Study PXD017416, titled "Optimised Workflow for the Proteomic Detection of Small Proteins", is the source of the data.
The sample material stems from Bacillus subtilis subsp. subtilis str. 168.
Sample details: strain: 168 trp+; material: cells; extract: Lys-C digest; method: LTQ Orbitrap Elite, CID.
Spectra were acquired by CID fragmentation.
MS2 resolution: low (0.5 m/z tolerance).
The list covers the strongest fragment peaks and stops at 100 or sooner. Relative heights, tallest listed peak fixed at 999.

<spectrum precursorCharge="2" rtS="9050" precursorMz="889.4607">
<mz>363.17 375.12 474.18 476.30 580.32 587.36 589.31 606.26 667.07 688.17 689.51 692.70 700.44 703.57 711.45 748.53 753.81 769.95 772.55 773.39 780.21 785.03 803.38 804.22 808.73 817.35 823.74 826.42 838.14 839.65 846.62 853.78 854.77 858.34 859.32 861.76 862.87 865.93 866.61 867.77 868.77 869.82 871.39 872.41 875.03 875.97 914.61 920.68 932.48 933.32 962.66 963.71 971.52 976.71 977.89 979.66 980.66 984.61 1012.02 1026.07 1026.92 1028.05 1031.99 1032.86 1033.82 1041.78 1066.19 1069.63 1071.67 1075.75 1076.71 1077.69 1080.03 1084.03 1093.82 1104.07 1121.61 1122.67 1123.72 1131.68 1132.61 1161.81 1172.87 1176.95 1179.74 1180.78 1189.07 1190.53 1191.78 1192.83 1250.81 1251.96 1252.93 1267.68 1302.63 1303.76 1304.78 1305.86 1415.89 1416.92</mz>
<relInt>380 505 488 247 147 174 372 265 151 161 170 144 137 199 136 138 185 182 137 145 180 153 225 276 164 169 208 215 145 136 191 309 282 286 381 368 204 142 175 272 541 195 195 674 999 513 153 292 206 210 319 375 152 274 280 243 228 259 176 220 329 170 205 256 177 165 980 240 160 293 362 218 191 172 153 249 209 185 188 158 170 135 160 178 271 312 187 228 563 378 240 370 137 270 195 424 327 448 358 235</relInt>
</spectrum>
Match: [Carbamyl]-MEAVLDNPYILITDK
Certainty: 35%
Assigned peaks: y10 1191.78; b3 375.12; b4 474.18; y3 363.17; y10 iso1 1192.83; y5 589.31; y9 1076.71; b12 1415.89; y11 1304.78; y8 962.66; y4 476.30; b12 iso1 1416.92; y9 iso1 1077.69; b11 1302.63; b5 587.36